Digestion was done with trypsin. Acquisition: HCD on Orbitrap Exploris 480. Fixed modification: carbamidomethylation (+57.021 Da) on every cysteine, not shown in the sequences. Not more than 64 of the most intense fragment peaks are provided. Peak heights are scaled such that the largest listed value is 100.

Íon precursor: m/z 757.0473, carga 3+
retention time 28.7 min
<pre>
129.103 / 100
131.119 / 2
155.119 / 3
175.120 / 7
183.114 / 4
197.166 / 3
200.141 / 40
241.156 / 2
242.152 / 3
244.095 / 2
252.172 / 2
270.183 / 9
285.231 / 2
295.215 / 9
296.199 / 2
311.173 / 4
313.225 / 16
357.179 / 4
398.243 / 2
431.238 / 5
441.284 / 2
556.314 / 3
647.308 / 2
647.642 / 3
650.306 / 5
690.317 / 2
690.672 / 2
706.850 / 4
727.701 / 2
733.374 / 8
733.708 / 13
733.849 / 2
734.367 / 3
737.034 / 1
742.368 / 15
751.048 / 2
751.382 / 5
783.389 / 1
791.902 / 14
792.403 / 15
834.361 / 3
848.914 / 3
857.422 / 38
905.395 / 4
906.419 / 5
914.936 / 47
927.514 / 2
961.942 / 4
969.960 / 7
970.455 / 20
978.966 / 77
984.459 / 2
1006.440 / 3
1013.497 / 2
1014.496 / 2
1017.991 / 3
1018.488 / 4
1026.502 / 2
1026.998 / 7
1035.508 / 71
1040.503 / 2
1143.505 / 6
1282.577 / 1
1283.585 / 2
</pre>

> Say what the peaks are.
175.120 y1+, 183.114 b2-NH3+, 200.141 b2+, 242.152 int. IQ, 244.095 int. QD, 285.231 a3+, 295.215 b3-H2O+, 296.199 b3-NH3+, 313.225 b3+, 357.179 int. IQD, 431.238 y3+, 441.284 b4+, 556.314 b5+, 650.306 y10++, 690.672 y17+++, 706.850 y11++, 733.374 y18+++, 733.708 y18+++ 13C, 733.849 y12-NH3++, 742.368 y12++, 751.048 precursor-H2O+++, 751.382 precursor-NH3+++, 783.389 y13-NH3++, 791.902 y13++, 792.403 y13++ 13C, 834.361 y6+, 848.914 y14-NH3++, 857.422 y14++, 905.395 y7+, 906.419 y15-NH3++, 914.936 y15++, 969.960 y16-H2O++, 970.455 y16-NH3++, 978.966 y16++, 1006.440 y8+, 1026.502 y17-H2O++, 1026.998 y17-NH3++, 1035.508 y17++, 1143.505 y9+, 1282.577 y10-NH3+, 1283.585 y10-NH3+ 13C

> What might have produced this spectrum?
AKIQDMVAIRHTACNEQQR
Conf.: near certain